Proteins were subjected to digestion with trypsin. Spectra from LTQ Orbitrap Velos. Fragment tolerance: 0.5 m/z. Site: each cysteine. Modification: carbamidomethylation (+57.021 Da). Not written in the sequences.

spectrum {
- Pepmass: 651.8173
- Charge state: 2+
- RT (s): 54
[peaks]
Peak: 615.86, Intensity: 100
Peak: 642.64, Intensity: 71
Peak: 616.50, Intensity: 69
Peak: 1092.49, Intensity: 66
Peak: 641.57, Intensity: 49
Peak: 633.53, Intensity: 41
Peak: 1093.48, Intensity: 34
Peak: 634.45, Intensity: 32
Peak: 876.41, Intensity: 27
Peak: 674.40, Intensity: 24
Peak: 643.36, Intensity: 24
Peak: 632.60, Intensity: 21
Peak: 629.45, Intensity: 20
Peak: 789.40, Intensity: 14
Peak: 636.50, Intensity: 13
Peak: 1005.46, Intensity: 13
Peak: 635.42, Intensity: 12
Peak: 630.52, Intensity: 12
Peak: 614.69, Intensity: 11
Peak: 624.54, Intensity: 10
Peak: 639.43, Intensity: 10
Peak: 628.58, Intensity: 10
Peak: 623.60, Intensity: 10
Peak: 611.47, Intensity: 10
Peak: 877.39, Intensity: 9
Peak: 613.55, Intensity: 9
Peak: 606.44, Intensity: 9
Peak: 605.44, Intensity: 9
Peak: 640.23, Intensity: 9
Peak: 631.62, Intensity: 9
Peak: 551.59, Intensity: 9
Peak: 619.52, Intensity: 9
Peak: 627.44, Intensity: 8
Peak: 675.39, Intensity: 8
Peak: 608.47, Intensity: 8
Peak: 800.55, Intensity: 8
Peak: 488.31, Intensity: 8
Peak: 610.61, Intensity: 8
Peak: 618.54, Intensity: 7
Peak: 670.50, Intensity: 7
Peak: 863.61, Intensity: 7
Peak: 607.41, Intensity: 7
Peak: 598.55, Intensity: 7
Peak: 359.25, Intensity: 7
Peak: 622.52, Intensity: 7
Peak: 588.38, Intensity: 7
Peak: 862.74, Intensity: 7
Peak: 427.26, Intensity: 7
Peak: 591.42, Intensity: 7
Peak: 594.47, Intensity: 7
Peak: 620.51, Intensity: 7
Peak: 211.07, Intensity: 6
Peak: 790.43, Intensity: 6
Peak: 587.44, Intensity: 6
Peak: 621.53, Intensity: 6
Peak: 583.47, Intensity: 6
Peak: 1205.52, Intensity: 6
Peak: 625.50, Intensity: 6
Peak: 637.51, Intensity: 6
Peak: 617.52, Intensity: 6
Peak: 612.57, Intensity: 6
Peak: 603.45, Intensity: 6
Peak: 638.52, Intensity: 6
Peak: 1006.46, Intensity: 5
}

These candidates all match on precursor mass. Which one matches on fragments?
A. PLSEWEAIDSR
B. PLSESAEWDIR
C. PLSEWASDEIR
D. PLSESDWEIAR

D. How many b and y ions match? 8 for A, 9 for B, 9 for C and 12 for D.

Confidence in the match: probable
Peaks accounted for: b2 (211.07); y3 (359.25); b4 (427.26); y4 (488.31); y10^2 (603.45); precursor-18^2 (642.64); y5 (674.40); y5 iso1 (675.39); y6 (789.40); y6 iso1 (790.43); y7 (876.41); y7 iso1 (877.39); y8 (1005.46); y8 iso1 (1006.46); y9 (1092.49); y9 iso1 (1093.48); y10 (1205.52)